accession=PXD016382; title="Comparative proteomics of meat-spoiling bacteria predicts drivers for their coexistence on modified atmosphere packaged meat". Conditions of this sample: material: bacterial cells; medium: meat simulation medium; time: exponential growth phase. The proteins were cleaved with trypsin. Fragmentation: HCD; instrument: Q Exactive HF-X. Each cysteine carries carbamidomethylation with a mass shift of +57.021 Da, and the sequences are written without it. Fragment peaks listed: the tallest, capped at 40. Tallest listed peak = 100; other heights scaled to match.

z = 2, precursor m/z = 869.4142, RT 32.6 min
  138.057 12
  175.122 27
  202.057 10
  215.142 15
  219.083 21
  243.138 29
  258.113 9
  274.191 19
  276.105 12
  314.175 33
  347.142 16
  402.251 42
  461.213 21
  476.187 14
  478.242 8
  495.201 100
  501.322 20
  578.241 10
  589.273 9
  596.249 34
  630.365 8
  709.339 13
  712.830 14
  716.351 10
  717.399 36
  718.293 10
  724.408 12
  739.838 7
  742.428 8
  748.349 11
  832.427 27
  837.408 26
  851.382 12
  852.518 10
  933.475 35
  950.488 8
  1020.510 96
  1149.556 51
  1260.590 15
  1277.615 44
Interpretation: LEAM(ox)QESTDSEVQVR
Confidence: very strong, 99%
PTMs: oxidation on M4; Cleavages seen: 13 of 14; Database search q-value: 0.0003; Source protein: DUF1797 domain-containing protein (CKN69_07990, A0A2R7ZZF7); Protein positions: 13-27; Precursor neutral mass: 1736.814 Da; Order not fixed by the main ion series: L1-E2
Fragment annotation:
  138.057 12 ?
  175.122 27 y1
  202.057 10 ?
  215.142 15 a2
  219.083 21 int. AM(ox)
  243.138 29 b2
  258.113 9 int. QE
  274.191 19 y2
  276.105 12 int. M(ox)Q
  314.175 33 b3
  347.142 16 int. AM(ox)Q
  402.251 42 y3
  461.213 21 b4
  476.187 14 int. EAM(ox)Q
  478.242 8 ?
  495.201 100 ?
  501.322 20 y4
  578.241 10 ?
  589.273 9 b5
  596.249 34 ?
  630.365 8 y5
  709.339 13 ?
  712.830 14 y12²⁺
  716.351 10 y13-CH4SO²⁺
  717.399 36 y6
  718.293 10 ?
  724.408 12 ?
  739.838 7 y13-NH3²⁺
  742.428 8 ?
  748.349 11 y13²⁺
  832.427 27 y7
  837.408 26 ?
  851.382 12 ?
  852.518 10 ?
  933.475 35 y8
  950.488 8 ?
  1020.510 96 y9
  1149.556 51 y10
  1260.590 15 y11-NH3
  1277.615 44 y11